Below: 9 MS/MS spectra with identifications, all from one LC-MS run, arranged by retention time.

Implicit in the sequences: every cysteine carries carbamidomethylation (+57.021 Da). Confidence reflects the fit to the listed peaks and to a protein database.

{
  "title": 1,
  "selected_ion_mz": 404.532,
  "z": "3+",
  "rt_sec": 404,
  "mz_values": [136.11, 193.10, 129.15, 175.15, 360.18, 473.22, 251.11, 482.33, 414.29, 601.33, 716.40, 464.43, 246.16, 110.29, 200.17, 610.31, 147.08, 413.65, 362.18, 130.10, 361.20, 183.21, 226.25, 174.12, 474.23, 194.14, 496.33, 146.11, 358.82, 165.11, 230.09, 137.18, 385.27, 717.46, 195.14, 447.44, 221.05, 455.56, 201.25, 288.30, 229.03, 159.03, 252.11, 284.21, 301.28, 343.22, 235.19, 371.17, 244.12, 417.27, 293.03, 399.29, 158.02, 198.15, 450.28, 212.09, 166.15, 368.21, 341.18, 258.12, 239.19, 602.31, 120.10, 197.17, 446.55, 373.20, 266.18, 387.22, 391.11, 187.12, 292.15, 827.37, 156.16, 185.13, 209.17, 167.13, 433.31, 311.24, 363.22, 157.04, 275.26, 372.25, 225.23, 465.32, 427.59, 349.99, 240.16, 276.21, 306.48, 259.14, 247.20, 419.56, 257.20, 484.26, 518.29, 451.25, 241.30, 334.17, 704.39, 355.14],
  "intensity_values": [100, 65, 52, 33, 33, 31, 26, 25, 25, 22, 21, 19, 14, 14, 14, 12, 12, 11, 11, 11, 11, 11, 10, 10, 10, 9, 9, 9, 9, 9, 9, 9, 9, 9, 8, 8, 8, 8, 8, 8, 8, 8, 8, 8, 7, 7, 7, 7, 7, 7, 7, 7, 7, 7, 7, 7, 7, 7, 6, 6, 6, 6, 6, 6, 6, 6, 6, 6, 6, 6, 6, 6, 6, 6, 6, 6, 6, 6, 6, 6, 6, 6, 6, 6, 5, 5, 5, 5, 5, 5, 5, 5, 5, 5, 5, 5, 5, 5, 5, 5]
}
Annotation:
136.11 → imm(Y)
175.15 → y1
193.10 → a2
221.05 → b2
246.16 → y2
358.82 → y6(2+)
360.18 → y3
361.20 → y3 isotope
368.21 → b3
473.22 → y4
474.23 → y4 isotope
496.33 → y8(2+)
601.33 → y5
602.31 → y5 isotope
716.40 → y6
717.46 → y6 isotope
Likeliest peptide: GYM(+15.99)QDKLNAR [0.99]
Bond coverage: 8 of 9; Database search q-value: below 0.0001; Protein match: Metalloprotease TldD (tldD, P0AGG8); Neutral mass: 1210.574 Da

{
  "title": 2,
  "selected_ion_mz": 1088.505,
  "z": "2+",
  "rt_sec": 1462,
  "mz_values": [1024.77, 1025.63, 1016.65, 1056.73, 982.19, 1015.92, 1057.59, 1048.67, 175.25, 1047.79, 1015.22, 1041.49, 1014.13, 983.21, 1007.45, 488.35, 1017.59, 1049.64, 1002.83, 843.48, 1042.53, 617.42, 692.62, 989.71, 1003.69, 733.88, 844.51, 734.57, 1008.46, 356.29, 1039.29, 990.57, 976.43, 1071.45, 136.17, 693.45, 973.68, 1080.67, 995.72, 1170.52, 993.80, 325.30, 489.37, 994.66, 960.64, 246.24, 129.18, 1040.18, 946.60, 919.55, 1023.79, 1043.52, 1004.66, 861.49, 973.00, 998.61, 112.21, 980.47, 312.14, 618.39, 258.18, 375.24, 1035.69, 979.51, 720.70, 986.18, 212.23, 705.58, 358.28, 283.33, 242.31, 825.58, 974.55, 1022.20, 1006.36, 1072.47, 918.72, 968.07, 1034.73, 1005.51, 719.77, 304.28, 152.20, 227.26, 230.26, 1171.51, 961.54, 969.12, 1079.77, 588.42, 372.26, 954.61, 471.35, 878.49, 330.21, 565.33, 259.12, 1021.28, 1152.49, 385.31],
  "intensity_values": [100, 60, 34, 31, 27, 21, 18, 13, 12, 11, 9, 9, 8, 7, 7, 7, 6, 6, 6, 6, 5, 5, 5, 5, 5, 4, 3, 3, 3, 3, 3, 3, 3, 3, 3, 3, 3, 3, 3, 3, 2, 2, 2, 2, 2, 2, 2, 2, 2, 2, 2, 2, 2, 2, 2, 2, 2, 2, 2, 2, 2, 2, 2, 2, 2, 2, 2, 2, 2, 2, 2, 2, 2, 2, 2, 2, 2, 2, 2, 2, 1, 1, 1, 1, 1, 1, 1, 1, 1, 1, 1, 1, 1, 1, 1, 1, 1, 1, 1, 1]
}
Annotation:
175.25 → y1
488.35 → y4
617.42 → y5
843.48 → y7
844.51 → y7 isotope
1015.92 → y17-18(2+) or y17-17(2+)
1024.77 → y17(2+)
1041.49 → y9
1042.53 → y9 isotope
Likeliest peptide: QM(+15.99)LQEM(+15.99)GREPTPEELAER [0.99]
Bond coverage: 6 of 17; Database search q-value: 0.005; Protein match: RNA polymerase sigma factor RpoD (rpoD, P00579); Neutral mass: 2174.995 Da

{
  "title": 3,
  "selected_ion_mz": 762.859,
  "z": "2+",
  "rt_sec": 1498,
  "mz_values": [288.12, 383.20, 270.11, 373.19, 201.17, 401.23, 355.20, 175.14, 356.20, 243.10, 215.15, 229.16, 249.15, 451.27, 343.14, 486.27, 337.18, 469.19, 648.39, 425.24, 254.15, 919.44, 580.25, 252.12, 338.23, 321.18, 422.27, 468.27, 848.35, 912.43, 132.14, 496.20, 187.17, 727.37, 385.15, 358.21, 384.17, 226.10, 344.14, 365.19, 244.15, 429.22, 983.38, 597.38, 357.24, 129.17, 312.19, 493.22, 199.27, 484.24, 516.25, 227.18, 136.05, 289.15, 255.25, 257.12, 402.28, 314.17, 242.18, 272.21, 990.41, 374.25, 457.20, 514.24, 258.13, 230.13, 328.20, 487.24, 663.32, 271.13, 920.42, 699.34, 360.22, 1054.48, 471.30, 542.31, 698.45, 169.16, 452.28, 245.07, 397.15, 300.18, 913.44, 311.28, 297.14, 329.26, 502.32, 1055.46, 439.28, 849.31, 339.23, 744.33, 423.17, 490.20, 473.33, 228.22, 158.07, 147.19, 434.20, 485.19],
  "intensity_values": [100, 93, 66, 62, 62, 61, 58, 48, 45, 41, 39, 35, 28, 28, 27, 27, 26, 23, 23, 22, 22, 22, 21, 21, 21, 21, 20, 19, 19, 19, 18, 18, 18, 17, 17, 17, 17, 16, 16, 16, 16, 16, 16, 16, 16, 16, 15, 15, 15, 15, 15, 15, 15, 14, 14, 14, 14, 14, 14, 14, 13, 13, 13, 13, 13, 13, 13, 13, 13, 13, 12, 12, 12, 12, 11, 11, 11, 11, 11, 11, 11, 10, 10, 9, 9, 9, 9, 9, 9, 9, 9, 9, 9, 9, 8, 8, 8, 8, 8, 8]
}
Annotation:
147.19 → y1
201.17 → a2
229.16 → b2
257.12 → y2-18
343.14 → b3
422.27 → y3
471.30 → b4
493.22 → y4
514.24 → a5
542.31 → b5
580.25 → y5
727.37 → y6
912.43 → y8
913.44 → y8 isotope
983.38 → y9
1054.48 → y10
1055.46 → y10 isotope
Likeliest peptide: DINQAAGQFSAM(+15.99)QK [0.90]
Bond coverage: 10 of 13; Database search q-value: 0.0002; Protein match: Putative glutamate--cysteine ligase 2 (ybdK, Q8XBX1); Neutral mass: 1523.703 Da

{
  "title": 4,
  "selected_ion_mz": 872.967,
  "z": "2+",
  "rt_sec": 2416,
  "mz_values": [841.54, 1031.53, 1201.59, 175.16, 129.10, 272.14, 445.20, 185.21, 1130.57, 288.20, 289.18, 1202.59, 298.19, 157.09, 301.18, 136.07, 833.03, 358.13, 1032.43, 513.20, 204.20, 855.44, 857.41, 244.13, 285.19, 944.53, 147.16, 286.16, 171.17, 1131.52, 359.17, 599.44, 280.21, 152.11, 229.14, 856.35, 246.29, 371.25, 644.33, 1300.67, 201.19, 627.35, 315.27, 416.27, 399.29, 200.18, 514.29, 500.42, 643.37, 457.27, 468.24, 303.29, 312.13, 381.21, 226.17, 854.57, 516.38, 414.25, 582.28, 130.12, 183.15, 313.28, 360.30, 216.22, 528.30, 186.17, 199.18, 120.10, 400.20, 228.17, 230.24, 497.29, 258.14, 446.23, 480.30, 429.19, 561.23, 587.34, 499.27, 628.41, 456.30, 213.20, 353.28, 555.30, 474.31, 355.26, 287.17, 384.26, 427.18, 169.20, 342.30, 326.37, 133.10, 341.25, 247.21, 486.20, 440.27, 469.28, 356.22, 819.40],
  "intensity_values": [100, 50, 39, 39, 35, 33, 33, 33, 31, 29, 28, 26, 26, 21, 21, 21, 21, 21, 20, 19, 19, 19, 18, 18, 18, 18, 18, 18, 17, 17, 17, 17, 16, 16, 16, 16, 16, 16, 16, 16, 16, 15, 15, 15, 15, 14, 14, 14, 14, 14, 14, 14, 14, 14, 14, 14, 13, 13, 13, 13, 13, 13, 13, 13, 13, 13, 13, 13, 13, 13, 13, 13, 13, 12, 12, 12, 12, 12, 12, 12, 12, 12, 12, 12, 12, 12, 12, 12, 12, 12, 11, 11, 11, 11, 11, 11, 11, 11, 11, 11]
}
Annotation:
157.09 → a2 or y1-18
175.16 → y1
185.21 → b2
228.17 → y2-18
229.14 → y2-17
246.29 → y2
280.21 → b3-18
298.19 → b3
341.25 → y3-18
427.18 → b4-18
429.19 → y9(2+)
440.27 → y4-18
445.20 → b4
446.23 → b4 isotope
516.38 → y11(2+) or a5
555.30 → y5
587.34 → a6
857.41 → y9
944.53 → y10
1031.53 → y11
1032.43 → y11 isotope
1130.57 → y12
1131.52 → y12 isotope
1201.59 → y13
1202.59 → y13 isotope
1300.67 → y14
Likeliest peptide: SPLM(+15.99)VAVSSGGTSPVLAR [0.99]
Bond coverage: 11 of 17; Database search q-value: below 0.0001; Protein match: Siroheme synthase (cysG, P0AEA9); Neutral mass: 1743.919 Da

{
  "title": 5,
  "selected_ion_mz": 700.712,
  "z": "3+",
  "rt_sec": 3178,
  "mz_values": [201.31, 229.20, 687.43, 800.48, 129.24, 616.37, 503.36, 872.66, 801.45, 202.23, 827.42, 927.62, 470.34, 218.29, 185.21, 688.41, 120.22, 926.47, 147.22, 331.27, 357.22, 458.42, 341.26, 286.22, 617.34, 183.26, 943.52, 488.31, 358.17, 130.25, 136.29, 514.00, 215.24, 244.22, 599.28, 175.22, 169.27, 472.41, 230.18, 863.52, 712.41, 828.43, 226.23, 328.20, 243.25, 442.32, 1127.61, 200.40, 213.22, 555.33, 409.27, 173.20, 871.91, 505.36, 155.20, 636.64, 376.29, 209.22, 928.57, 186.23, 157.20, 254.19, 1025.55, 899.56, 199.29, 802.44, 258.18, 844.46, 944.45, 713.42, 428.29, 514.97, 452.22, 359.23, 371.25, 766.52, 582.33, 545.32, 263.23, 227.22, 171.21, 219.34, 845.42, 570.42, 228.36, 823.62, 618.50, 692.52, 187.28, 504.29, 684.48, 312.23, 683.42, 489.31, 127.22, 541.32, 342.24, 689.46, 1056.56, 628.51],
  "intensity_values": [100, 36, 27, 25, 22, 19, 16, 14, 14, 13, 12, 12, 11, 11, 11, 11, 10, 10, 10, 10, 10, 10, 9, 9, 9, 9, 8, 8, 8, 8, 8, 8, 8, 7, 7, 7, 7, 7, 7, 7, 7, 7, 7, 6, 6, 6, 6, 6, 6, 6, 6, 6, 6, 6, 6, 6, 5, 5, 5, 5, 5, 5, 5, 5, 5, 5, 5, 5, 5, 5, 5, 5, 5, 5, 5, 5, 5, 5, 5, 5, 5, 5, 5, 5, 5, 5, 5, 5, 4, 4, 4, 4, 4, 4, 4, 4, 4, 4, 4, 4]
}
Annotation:
120.22 → imm(F)
129.24 → y1-18
147.22 → y1
201.31 → a2
218.29 → y2
229.20 → b2
331.27 → y3
428.29 → y4-18
503.36 → y5
504.29 → y5 isotope
570.42 → b5
616.37 → y6
617.34 → y6 isotope
687.43 → y7
688.41 → y7 isotope
800.48 → y8
801.45 → y8 isotope
823.62 → y15(2+)
827.42 → b7-18
899.56 → y9
927.62 → y17-18(2+)
1127.61 → y11
Likeliest peptide: DIEPDKFKNNVLALGDLAK [0.90]
Bond coverage: 12 of 18; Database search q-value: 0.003; Protein match: Probable hydrolase YcaC (ycaC, P21367); Neutral mass: 2099.114 Da

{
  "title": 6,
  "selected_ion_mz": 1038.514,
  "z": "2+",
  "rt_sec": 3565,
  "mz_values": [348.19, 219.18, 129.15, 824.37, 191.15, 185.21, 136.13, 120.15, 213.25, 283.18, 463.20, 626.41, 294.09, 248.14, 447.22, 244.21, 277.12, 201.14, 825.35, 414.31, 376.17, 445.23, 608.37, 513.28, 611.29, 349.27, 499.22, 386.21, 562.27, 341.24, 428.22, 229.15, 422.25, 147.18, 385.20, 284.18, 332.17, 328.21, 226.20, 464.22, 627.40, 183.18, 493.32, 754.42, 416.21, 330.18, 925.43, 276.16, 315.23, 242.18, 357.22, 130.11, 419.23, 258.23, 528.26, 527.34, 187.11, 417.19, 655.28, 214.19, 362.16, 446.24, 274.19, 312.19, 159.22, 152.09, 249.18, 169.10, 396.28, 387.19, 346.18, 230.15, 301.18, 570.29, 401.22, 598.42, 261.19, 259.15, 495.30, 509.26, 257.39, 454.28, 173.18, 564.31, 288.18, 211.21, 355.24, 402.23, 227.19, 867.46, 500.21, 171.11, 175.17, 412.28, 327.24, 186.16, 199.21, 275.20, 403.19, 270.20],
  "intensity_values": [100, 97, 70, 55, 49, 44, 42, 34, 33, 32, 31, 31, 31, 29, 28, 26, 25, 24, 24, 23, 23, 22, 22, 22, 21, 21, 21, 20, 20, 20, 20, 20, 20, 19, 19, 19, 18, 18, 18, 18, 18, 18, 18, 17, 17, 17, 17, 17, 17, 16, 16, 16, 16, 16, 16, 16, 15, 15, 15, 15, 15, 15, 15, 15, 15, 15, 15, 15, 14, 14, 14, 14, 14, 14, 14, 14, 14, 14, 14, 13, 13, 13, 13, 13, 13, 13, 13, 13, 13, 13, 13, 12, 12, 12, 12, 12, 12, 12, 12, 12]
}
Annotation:
120.15 → imm(F)
129.15 → y1-18
136.13 → imm(Y)
147.18 → y1
191.15 → a2
201.14 → b2-18
219.18 → b2
330.18 → b3-18
348.19 → b3
419.23 → a4
422.25 → y3
447.22 → b4
493.32 → y4
564.31 → y5
824.37 → y7
825.35 → y7 isotope
925.43 → y8
Likeliest peptide: AFEVLPTM(+15.99)VM(+15.99)TPYAAFQK [0.99]
Bond coverage: 9 of 17; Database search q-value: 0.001; Protein match: Inducible lysine decarboxylase (cadA, P0A9H4); Neutral mass: 2075.013 Da

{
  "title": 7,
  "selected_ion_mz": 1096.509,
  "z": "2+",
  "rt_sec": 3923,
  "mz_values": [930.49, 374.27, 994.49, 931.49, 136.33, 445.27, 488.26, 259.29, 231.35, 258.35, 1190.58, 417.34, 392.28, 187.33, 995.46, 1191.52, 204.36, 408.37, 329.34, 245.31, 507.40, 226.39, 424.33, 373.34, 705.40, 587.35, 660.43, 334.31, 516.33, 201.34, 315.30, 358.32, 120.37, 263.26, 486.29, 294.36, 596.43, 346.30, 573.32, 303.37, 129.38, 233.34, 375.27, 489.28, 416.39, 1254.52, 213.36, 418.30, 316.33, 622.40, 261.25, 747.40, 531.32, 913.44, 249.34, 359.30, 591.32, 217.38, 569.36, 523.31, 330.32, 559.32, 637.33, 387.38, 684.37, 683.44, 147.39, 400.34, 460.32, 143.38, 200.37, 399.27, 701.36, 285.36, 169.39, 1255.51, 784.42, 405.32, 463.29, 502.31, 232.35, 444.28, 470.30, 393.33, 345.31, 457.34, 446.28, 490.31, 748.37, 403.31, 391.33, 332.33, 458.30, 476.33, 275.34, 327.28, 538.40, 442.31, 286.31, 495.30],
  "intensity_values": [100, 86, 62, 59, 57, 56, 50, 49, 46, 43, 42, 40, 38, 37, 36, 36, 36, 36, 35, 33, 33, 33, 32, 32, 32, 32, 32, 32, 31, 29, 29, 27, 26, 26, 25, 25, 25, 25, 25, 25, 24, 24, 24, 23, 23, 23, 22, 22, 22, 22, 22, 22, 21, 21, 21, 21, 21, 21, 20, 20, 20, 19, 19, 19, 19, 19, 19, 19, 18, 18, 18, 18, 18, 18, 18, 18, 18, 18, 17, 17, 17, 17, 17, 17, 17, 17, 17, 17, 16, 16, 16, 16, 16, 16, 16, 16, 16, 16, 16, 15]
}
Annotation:
120.37 → imm(F)
136.33 → imm(Y)
147.39 → y1
249.34 → a2
259.29 → b2-18
294.36 → y2
374.27 → b3-18
375.27 → b3-18 isotope
391.33 → y3-17
392.28 → b3
408.37 → y3
445.27 → b4-18
446.28 → b4-18 isotope
463.29 → b4
507.40 → y4
516.33 → b5-18
573.32 → b6-18
591.32 → b6
622.40 → y5
994.49 → y8
995.46 → y8 isotope
1254.52 → y10
1255.51 → y10 isotope
Likeliest peptide: EFDAAGISFPYPQM(+15.99)DVNFK [0.99]
Bond coverage: 10 of 18; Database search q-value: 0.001; Protein match: Small-conductance mechanosensitive channel (mscS, P0C0S2); Neutral mass: 2191.003 Da

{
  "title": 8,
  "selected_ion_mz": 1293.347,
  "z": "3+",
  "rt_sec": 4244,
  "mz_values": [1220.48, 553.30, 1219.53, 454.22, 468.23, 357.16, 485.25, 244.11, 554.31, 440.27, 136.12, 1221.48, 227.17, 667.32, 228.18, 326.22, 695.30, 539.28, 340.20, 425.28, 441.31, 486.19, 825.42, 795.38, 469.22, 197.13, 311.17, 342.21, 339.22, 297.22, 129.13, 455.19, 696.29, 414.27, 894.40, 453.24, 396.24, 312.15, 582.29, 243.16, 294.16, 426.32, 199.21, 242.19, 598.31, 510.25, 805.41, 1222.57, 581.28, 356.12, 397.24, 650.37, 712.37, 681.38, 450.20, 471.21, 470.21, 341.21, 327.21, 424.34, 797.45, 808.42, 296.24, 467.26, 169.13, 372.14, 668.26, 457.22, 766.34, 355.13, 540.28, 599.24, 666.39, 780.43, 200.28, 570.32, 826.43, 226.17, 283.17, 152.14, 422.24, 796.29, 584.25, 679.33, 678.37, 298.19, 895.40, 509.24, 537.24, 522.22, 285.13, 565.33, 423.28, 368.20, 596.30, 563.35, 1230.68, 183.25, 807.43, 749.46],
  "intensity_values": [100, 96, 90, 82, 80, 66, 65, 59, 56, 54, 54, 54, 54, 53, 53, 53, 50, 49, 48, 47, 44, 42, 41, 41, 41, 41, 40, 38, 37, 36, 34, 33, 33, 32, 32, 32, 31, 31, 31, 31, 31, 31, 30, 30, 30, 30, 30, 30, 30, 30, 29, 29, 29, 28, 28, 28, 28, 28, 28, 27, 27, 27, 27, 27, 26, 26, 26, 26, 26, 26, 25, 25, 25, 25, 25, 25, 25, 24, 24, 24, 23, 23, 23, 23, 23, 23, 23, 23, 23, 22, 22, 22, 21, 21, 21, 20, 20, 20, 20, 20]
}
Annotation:
129.13 → b2 or y1-18
242.19 → b3
294.16 → y2
356.12 → b4
454.22 → y3
455.19 → y3 isotope
457.22 → a5
467.26 → b5-18
485.25 → b5
553.30 → y4
570.32 → a6
581.28 → b6-17
598.31 → b6
681.38 → y5
712.37 → b7
795.38 → y6
796.29 → y6 isotope
797.45 → a8
807.43 → b8-18
808.42 → b8-17
825.42 → b8
826.43 → b8 isotope
894.40 → y7
895.40 → y7 isotope
1219.53 → y10
Likeliest peptide: AGLNEINLPELQAGSSIM(+15.99)PAKVNPVVPEVVNQVCFK [0.90]
Bond coverage: 13 of 35; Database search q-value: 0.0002; Protein match: Aspartate ammonia-lyase (aspA, Q8XDS0); Neutral mass: 3877.019 Da

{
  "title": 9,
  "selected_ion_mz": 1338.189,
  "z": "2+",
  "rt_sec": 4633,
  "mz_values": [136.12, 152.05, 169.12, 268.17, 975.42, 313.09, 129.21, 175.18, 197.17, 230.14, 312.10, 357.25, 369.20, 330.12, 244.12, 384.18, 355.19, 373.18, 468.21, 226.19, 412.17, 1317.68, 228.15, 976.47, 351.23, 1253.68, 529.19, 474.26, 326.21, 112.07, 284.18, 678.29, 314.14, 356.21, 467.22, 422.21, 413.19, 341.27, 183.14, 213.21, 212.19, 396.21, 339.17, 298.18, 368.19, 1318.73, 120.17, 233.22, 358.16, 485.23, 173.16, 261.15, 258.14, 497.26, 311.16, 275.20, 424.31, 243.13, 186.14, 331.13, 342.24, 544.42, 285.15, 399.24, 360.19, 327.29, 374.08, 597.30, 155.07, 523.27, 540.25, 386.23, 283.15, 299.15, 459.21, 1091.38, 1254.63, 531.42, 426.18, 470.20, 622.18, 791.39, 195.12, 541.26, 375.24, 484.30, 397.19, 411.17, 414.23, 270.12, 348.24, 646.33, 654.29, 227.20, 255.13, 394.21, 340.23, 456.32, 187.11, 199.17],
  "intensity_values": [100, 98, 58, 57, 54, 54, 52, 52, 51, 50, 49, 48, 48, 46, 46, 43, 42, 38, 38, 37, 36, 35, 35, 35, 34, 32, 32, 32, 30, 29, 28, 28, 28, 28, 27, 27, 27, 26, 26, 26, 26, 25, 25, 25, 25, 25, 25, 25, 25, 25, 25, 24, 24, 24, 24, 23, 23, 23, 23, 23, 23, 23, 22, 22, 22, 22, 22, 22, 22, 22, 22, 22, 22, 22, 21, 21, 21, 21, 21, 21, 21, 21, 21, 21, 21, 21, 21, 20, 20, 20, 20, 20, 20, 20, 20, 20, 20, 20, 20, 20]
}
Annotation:
120.17 → imm(F)
136.12 → imm(Y)
175.18 → y1
212.19 → b2-18
213.21 → b2-17
230.14 → b2
258.14 → y2-18
313.09 → b3-18
373.18 → y3
384.18 → b4-18
456.32 → y4-18
474.26 → y4
531.42 → y5
678.29 → y6
791.39 → y7
975.42 → y9
976.47 → y9 isotope
1253.68 → y11
1254.63 → y11 isotope
Likeliest peptide: TQTAPVATPQELANYDAIIFGTPTR [0.90]
Bond coverage: 9 of 24; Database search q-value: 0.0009; Neutral mass: 2674.363 Da

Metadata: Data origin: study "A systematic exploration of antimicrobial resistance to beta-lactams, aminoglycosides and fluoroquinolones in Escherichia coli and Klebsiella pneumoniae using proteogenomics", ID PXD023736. Sample origin: Escherichia coli. Recorded for this sample: material: cell pellet; medium: Mueller-Hinton II broth; time: overnight culture. Proteolysis was carried out with trypsin. Fragmentation: HCD; instrument: Orbitrap Fusion Lumos. The fragment scans are low resolution (about ±0.5 m/z).